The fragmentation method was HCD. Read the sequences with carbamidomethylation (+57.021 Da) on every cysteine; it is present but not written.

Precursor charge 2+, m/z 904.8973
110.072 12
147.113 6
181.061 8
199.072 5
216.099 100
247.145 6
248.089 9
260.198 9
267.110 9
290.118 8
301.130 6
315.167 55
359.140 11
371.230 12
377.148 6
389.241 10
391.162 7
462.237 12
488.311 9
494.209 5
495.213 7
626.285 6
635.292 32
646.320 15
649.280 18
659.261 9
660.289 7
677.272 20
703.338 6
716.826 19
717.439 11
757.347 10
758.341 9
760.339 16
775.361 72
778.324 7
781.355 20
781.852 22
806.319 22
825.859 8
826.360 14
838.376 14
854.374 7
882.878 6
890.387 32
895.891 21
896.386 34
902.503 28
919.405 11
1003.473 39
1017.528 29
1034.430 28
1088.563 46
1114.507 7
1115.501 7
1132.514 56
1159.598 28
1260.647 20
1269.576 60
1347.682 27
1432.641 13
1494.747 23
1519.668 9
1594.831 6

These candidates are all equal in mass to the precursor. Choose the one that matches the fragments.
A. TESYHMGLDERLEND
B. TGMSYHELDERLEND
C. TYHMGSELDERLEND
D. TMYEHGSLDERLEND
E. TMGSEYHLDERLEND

B, TGMSYHELDERLEND. How many b and y ions does each candidate match? 14 for A, 22 for B, 16 for C, 14 for D and 18 for E.

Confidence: very high, 99%
Annotated peaks: 248.089: y2, 646.320: y5, 775.361: y6, 890.387: y7, 1003.473: y8, 1132.514: y9, 1269.576: y10, 635.292: y10++, 1519.668: y12, 760.339: y12++, 825.859: y13++, 854.374: y14++, 290.118: b3, 377.148: b4, 677.272: b6, 806.319: b7, 919.405: b8, 1034.430: b9, 660.289: b11++, 716.826: b12++, 781.355: b13++, 838.376: b14++, 757.347: y6-H2O, 758.341: y6-NH3, 1114.507: y9-H2O, 626.285: y10-H2O++, 359.140: b4-H2O, 659.261: b6-H2O, 649.280: a6, 778.324: a7, 895.891: prec-H2O++, 896.386: prec-NH3++, 267.110: int(HE), 301.130: int(YH), 110.072: Imm-H, 781.852: b13++ isotope, 826.360: y13++ isotope, 1115.501: y9-H2O isotope